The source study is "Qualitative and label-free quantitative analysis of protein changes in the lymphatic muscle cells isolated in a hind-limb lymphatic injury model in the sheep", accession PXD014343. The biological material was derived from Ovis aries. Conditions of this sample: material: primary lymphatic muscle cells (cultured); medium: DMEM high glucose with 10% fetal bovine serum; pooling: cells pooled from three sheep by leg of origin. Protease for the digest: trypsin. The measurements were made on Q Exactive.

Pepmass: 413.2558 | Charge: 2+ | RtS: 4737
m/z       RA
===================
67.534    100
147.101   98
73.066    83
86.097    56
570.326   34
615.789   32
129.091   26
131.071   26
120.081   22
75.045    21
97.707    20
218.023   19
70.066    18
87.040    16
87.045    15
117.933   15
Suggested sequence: RVPAVQR
Confidence in the match: low, 60%
Fragment annotation:
70.066 → immonium P
570.326 → y5